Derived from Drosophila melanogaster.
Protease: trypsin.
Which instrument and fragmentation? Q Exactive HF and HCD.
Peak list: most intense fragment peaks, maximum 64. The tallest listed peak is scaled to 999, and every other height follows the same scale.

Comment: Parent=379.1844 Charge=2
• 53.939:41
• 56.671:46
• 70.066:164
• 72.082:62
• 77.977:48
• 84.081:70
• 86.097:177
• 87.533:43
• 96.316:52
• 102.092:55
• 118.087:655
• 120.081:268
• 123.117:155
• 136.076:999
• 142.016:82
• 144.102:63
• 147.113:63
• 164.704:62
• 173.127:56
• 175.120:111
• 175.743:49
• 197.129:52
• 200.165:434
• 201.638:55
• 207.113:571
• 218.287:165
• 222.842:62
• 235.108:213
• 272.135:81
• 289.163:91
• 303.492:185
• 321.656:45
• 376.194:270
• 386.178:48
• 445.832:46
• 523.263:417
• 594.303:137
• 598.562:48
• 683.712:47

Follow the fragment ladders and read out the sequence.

With a charge of 2+, the precursor at m/z 379.1844 amounts to 756.354 Da as a neutral molecule.

With water plus a proton (19.018) as the starting point, the y ladder from the C-terminus reads:
y1 175.120: +156.102 = R
y? 289.163: +114.043 = maybe N, or G + G
y? 376.194: +87.031 = S
y? 523.263: +147.069 = F
y? 594.303: +71.040 = A
Between the last y ion and the whole peptide (MH+): 163.06 = Y

From these steps alone: YAFS<114.043>R.

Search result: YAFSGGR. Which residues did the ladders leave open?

The gap of 114.043 is GG, calculated 114.043.
Whole peptide: calculated 756.355 Da, measured 756.354.

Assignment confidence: 99%
Assigned peaks: [(175.120, "y1"), (289.163, "y3"), (376.194, "y4"), (523.263, "y5"), (594.303, "y6"), (235.108, "b2"), (272.135, "y3-NH3"), (207.113, "a2"), (120.081, "imm. F"), (136.076, "imm. Y")]